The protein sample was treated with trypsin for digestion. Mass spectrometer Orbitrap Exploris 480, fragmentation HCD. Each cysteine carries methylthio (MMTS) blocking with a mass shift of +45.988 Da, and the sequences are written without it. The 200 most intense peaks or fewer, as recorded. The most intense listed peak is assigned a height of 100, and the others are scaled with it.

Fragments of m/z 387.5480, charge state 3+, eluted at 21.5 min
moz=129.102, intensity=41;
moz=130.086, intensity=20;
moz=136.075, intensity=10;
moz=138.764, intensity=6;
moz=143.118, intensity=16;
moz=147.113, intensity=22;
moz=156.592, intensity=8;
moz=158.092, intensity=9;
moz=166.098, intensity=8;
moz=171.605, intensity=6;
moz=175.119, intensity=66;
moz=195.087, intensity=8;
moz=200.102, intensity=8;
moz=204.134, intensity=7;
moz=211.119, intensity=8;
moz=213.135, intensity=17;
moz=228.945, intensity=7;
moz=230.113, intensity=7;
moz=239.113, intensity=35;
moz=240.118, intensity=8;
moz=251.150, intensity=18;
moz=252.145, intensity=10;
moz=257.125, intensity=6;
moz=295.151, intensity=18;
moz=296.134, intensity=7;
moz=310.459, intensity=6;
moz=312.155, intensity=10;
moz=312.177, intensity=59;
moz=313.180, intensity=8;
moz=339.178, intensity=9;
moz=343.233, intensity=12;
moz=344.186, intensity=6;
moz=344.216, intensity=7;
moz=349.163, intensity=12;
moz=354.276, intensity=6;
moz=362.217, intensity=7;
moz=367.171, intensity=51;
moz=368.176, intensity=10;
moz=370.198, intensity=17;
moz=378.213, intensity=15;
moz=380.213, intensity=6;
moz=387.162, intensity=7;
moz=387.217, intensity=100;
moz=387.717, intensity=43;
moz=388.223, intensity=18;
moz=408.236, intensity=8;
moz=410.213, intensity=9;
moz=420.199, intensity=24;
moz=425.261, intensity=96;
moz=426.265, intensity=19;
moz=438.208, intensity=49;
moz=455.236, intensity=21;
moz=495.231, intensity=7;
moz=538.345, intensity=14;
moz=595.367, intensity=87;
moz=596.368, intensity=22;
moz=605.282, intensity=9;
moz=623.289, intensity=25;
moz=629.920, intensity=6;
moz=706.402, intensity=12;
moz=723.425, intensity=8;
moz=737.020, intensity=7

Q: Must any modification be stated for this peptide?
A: Negative.

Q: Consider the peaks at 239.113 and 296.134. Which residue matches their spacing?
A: The step is 57.021; glycine (G) has residue mass 57.021 and matches it.

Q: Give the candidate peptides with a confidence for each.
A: HTGAAQGIIHR
How sure: 0.99
Alternative assignments: none in contention

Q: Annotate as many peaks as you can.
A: y2++ 156.592, y1-NH3+ 158.092, y1+ 175.119, internal AQ 200.102, a2+ 211.119, y3++ 213.135, internal TGA 230.113, b2+ 239.113, b2+ isotope 240.118, internal IH 251.150, internal AQG 257.125, y2-NH3+ 295.151, b3+ 296.134, y2+ 312.177, y2+ isotope 313.180, a4+ 339.178, b4-H2O+ 349.163, y6++ 362.217, b4+ 367.171, b4+ isotope 368.176, y3-NH3+ 408.236, a5+ 410.213, b5-H2O+ 420.199, y3+ 425.261, y3+ isotope 426.265, b5+ 438.208, y4+ 538.345, y5+ 595.367, y5+ isotope 596.368, b7-H2O+ 605.282, b7+ 623.289, y6-NH3+ 706.402, y6+ 723.425

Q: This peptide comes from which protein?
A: Protein kinase domain-containing protein (AXG93_406s1640, A0A176VEG7), residues 667 to 677 (shared; other genes: 1).

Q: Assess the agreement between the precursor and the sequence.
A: The theoretical m/z is 387.5476, which gives an error of +1.0 ppm.

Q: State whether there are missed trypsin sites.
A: Missed sites: 0.

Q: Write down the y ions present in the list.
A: y1, y2, y3, y4, y5 and y6.